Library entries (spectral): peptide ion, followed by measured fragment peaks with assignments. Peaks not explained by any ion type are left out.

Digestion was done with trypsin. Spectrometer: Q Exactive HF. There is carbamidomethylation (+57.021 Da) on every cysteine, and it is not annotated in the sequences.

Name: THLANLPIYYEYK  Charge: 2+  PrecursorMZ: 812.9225
129.10 27 y1-H2O
130.09 10 y1-NH3
136.08 59 imm(Y)
147.11 23 y1
183.15 12 internal LP-CO
186.09 3 internal AN
211.12 5 a2
211.14 11 internal LP
221.10 3 b2-H2O
228.13 4 internal NL
239.11 100 b2
293.11 4 internal YE
299.14 3 internal YY-CO
299.17 9 internal LAN
310.18 23 y2
327.13 4 internal YY
334.19 4 b3-H2O
352.20 47 b3
374.20 14 b7++
421.20 6 y3-H2O
423.23 6 b4
456.18 6 internal YYE
520.25 4 b5-NH3
537.27 13 b5
602.28 16 y4
650.36 16 b6
666.31 12 internal PIYYE
765.33 12 y5
860.49 5 b8
975.48 28 y7
1088.58 3 y8
1273.63 12 y10
1386.72 6 y11
Confidence: high

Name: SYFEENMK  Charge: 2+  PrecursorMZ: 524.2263
84.05 7 imm(E-H2O)
84.08 23 imm(K-NH3)
87.06 16 imm(N)
102.06 9 imm(E)
104.05 4 imm(M)
120.08 36 imm(F)
129.10 33 y1-H2O
130.09 13 y1-NH3
136.08 36 imm(Y)
147.11 30 y1
223.11 100 a2
251.10 8 b2
278.15 5 y2
392.20 6 y3
503.23 4 y4-H2O
520.20 3 internal FEEN
521.24 6 y4
650.28 9 y5
797.35 12 y6
Confidence: high

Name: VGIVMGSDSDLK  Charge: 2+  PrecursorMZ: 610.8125
86.10 100 imm(L/I)
104.05 5 imm(M)
129.10 19 a2
130.09 7 y1-NH3
143.12 10 internal GI-CO
147.11 16 y1
157.10 5 b2
171.11 6 internal GI
185.16 19 internal IV-CO
201.12 8 internal DL-CO
213.16 12 internal IV
229.12 2 internal DL
260.20 11 y2
270.18 17 b3
462.25 5 y4
664.31 2 y6
721.33 18 y7
852.37 18 y8
951.44 12 y9
Confidence: high

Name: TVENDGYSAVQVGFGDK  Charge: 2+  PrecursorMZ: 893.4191
129.10 26 y1-H2O
130.09 4 y1-NH3
136.07 27 imm(Y)
147.11 20 y1
173.13 100 a2
201.12 45 b2
205.10 5 internal GF
228.13 4 internal VQ
229.12 5 internal VE
230.08 4 internal ND
244.13 40 y2-H2O
258.14 4 internal SAV
262.14 4 y2
287.10 4 internal NDG
319.16 28 y3
341.11 7 internal END-H2O
359.12 4 internal END
466.23 16 y4
523.25 78 y5
622.32 47 y6
732.36 7 y7-H2O
733.35 25 y7-NH3
750.37 23 y7
849.44 30 y8
920.47 19 y9
1007.51 45 y10
1170.57 14 y11
1227.59 23 y12
1228.58 8 y12 13C
1342.62 5 y13
Confidence: high

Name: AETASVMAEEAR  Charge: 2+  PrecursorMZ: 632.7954
102.06 33 imm(E)
158.09 10 y1-NH3
159.08 11 internal AS
173.09 74 a2
175.12 38 y1
187.11 7 internal SV
201.09 60 b2
229.13 9 y2-NH3
231.10 10 internal ET
246.16 30 y2
284.12 45 b3-H2O
302.13 16 b3
575.28 46 y5
706.32 81 y6
805.38 42 y7
892.42 100 y8
963.45 27 y9
1064.50 43 y10
Confidence: high